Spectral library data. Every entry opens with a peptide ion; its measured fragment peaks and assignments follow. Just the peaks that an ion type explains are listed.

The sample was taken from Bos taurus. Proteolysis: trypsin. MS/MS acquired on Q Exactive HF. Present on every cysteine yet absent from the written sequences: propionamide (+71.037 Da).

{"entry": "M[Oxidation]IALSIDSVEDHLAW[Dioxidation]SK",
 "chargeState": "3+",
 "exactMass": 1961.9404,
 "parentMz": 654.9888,
 "mz": [147.1128, 157.1334, 173.1288, 185.1284, 197.1281, 201.1235, 229.1190, 233.1319, 234.1455, 254.1506, 261.1270, 268.1653, 272.1606, 316.1523, 332.1638, 435.1877, 452.2125, 523.2499, 602.2874, 633.6516, 636.3360, 659.7980, 716.3347, 750.8524, 759.8562, 773.3994, 807.3879, 816.3965, 851.9215, 888.4171, 1017.4655, 1116.5336, 1203.5739, 1300.5780, 1318.5931, 1518.7206],
 "abundance": [0.12, 0.16, 0.22, 0.11, 0.12, 0.16, 0.05, 1.00, 0.12, 0.09, 0.37, 0.13, 0.09, 0.13, 0.48, 0.06, 0.10, 0.19, 0.11, 0.05, 0.14, 0.20, 0.14, 0.05, 0.34, 0.20, 0.04, 0.14, 0.15, 0.13, 0.25, 0.08, 0.16, 0.05, 0.22, 0.05],
 "annotation": ["y1", "int IA-CO", "int LS-CO", "int IA", "b2-CH4SO", "int LS", "int ID", "a2", "y2", "int ALS-H2O", "b2", "b3-CH4SO", "int ALS", "int SID", "b3", "y3-NH3", "y3", "y4", "y10^2", "p-CH4SO^3", "y5", "y11^2", "y12^2", "y13-H2O^2", "y13^2", "y6", "y14-H2O^2", "y14^2", "y15^2", "y7", "y8", "y9", "y10", "y11-H2O", "y11", "y13"]}
Reliability: 90%

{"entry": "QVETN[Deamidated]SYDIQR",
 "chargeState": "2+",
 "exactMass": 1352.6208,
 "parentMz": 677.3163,
 "mz": [101.0707, 102.0549, 136.0753, 175.1192, 200.1389, 210.1233, 211.1075, 217.0827, 228.1338, 339.1681, 340.1483, 416.2594, 531.2841, 668.3035, 668.8146, 694.3518, 781.3783, 896.4053, 997.4568, 1108.4966, 1126.4984],
 "abundance": [0.33, 0.43, 0.85, 0.90, 0.93, 0.45, 0.31, 0.32, 0.50, 0.19, 0.22, 0.50, 0.30, 1.00, 0.45, 0.27, 0.61, 0.76, 0.54, 0.27, 0.57],
 "annotation": ["a1", "imm. E", "imm. Y", "y1", "a2", "b2-H2O", "b2-NH3", "int TN[Deamidated]", "b2", "b3-H2O", "b3-NH3", "y3", "y4", "p-H2O^2", "p-NH3^2", "y5", "y6", "y7", "y8", "y9-H2O", "y9"]}
Reliability: 99%

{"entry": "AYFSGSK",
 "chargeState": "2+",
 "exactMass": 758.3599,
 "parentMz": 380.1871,
 "mz": [60.0448, 84.0812, 120.0809, 129.1024, 130.0862, 136.0757, 147.1129, 207.1130, 234.1433, 235.1074, 291.1662, 378.1990, 507.2555, 525.2669, 688.3240],
 "abundance": [0.05, 0.16, 0.21, 0.28, 0.11, 0.87, 0.27, 1.00, 0.10, 0.19, 0.13, 0.26, 0.08, 0.62, 0.07],
 "annotation": ["imm. S", "imm. K-NH3", "imm. F", "y1-H2O", "y1-NH3", "imm. Y", "y1", "a2", "y2", "b2", "y3", "y4", "y5-H2O", "y5", "y6"]}
Reliability: 99%